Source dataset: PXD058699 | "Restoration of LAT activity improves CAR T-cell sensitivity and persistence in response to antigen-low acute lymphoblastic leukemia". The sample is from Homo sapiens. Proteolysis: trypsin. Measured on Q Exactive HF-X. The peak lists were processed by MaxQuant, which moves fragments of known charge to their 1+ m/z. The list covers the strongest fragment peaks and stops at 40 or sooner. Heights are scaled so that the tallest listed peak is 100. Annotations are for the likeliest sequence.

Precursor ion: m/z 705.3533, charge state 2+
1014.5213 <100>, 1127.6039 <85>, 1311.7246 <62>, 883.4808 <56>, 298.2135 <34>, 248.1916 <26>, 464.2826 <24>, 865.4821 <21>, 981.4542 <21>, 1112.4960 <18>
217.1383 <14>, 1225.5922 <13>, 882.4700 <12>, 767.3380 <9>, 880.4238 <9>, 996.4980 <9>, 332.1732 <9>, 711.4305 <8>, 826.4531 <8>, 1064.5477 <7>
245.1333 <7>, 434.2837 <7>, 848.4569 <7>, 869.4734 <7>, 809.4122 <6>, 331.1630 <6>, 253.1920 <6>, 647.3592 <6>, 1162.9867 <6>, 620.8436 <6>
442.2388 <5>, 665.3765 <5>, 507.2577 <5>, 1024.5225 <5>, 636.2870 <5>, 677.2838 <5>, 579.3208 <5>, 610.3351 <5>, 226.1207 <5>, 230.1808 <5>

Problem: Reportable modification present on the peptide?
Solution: Affirmative: a SILAC label on K7, phosphorylation on S10 and a SILAC label on K12.

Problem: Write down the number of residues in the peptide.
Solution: 12 amino acid residues.

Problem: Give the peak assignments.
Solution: 248.1916 -> y2 +PK[+4.0251], 677.2838 -> y5 +DFS[+79.9663], 809.4122 -> y6 +K[+4.0251], 981.4542 -> y8 +GD, 1112.4960 -> y9 +M, 1225.5922 -> y10 +L, 298.2135 -> b3 +ALL, 848.4569 -> b8, 230.1808 -> y2-H2O, 464.2826 -> y4-H3PO4, 579.3208 -> y5-H3PO4, 711.4305 -> y6-H3PO4, 826.4531 -> y7-H3PO4, 883.4808 -> y8-H3PO4, 442.2388 -> y8-H3PO4++, 1014.5213 -> y9-H3PO4, 1127.6039 -> y10-H3PO4, 620.8436 -> y11-H3PO4++, 1064.5477 -> b10-H3PO4, 217.1383 -> internal LM-CO, 245.1333 -> internal LM

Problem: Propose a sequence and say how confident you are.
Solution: ALLMGDK[+4.0251]DFS[+79.9663]PK[+4.0251]
Certainty: 99%

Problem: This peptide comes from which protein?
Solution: BAH and coiled-coil domain-containing protein 1 (BAHCC1, Q9P281), residues 2256 to 2267.

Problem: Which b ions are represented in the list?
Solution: b3 and b8.

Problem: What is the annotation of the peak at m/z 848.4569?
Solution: Ion: b8. m/z: 848.4569. Corresponds to the first 8 residues (ALLMGDKD), charge 1+.